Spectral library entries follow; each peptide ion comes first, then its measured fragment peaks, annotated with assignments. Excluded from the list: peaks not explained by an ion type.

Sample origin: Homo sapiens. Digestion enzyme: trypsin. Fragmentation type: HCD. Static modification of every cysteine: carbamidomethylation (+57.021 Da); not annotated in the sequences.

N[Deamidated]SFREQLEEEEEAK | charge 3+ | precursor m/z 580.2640
102.055	91	imm E
120.081	46	imm F
129.102	46	y1-H2O
130.086	36	y1-NH3
147.113	52	y1
175.071	42	a2
200.139	21	y2-H2O
203.066	27	b2
218.150	88	y2
241.082	59	int. EE-H2O
259.093	47	int. EE
329.182	41	y3-H2O
347.192	23	y3
370.124	30	int. EEE-H2O
388.135	30	int. EEE
458.224	21	y4-H2O
476.236	34	y4
561.278	19	int. FREQ
587.266	18	y5-H2O
605.278	39	y5
635.279	28	b5
716.310	23	y6-H2O
734.321	70	y6
763.337	100	b6
768.862	29	y12++
845.351	27	y7-H2O
848.423	28	a7
863.364	46	y7
876.421	27	b7
ID confidence: 99%

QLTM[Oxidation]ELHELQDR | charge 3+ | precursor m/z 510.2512
110.072	25	imm H
175.119	25	y1
214.155	18	a2
224.139	5	b2-H2O
225.123	10	b2-NH3
326.170	11	b3-NH3
380.193	5	int. ELH
399.199	46	y6++
418.202	18	y3
426.207	8	b7-H2O++
429.870	11	y10+++
455.742	23	y7++
490.727	10	b8-H2O++
504.248	100	prec-H2O+++
520.262	18	y8++
531.288	43	y4
561.782	14	y9-CH4SO++
593.782	24	y9++
601.263	12	b5-H2O
612.304	36	y10-CH4SO++
635.295	11	y10-H2O++
642.321	4	y5-H2O
644.302	52	y10++
660.331	63	y5
714.346	11	b6-H2O
797.388	43	y6
910.470	8	y7
1039.514	9	y8
ID confidence: 99%